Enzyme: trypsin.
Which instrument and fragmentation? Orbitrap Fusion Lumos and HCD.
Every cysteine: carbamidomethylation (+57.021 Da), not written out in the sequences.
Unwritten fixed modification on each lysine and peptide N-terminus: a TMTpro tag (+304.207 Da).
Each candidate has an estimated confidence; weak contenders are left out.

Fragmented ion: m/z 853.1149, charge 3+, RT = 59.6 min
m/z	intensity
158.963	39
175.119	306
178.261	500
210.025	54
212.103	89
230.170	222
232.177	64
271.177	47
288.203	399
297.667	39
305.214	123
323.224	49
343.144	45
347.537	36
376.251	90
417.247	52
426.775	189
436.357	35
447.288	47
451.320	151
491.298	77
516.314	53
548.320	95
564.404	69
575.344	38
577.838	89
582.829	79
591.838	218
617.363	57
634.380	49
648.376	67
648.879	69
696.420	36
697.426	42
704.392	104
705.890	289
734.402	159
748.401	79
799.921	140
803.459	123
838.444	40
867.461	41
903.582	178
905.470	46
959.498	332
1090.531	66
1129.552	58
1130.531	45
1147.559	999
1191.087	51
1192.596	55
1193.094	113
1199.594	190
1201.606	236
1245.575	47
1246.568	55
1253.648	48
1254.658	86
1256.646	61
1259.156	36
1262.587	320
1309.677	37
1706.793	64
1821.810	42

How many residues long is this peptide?
17 amino acid residues.

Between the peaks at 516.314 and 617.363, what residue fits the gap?
Peak-to-peak difference 101.049; matches threonine (T), residue mass 101.048.

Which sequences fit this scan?
KDENSIN[+0.9840]GMPNMTVELR
Confidence in the match: near certain
Other candidates: none found

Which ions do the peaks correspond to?
y1 at 175.119, internal-PN at 212.103, y2-17 at 271.177, y2 at 288.203, cleaved tag at 305.214, internal-MPN at 343.144, y3 at 417.247, b2(2+) at 426.775, b3(2+) at 491.298, y4 at 516.314, b4(2+) at 548.320, b5-18(2+) at 582.829, b5(2+) at 591.838, y5 at 617.363, b6(2+) at 648.376, b6(2+)+i at 648.879, b7(2+) at 705.890, b8(2+) at 734.402, y6 at 748.401, b9(2+) at 799.921, b11(2+) at 905.470, y8 at 959.498, y9 at 1090.531, y10-18 at 1129.552, y10-17 at 1130.531, y10 at 1147.559, y11 at 1262.587